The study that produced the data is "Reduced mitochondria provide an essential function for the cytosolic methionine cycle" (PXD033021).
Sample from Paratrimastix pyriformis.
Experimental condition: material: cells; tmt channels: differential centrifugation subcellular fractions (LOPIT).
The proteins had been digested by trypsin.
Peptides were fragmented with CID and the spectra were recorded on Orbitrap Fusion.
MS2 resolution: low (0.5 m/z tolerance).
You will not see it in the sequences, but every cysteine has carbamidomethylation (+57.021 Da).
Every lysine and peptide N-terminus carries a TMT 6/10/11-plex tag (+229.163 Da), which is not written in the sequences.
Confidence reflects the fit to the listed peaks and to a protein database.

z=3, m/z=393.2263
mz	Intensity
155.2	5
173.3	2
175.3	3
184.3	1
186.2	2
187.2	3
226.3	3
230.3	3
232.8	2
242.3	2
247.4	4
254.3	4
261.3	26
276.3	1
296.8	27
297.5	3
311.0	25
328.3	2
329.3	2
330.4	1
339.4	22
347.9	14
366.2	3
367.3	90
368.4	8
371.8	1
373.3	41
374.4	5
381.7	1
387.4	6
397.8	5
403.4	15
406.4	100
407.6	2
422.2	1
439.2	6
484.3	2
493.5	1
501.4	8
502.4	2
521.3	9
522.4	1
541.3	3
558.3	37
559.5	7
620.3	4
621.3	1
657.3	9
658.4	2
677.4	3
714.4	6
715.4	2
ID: HPGVGQPTR
Estimated confidence: 0.99
Could also be: nothing close
PTMs: only the fixed ones | Monoisotopic mass: 1176.6566 Da | Error: +0.4 ppm | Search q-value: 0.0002 | From protein: CCT-beta (PAPYR_4665, A0ABQ8UPV6) | Location: 217-225 | Organism: Paratrimastix pyriformis | Order not shown by the fragments: P7-T8
Matched peaks: 175.3 [y1], 187.2 [y3++], 232.8 [b2++], 261.3 [b3++], 311.0 [b4++], 339.4 [b5++], 367.3 [b1], 368.4 [b1 isotope], 373.3 [y3], 374.4 [y3 isotope], 403.4 [b6++], 406.4 [y8++], 501.4 [y4], 521.3 [b3], 522.4 [b3 isotope], 541.3 [y5-NH3], 558.3 [y5], 559.5 [y5 isotope], 620.3 [b4], 621.3 [b4 isotope], 657.3 [y6], 658.4 [y6 isotope], 677.4 [b5], 714.4 [y7], 715.4 [y7 isotope]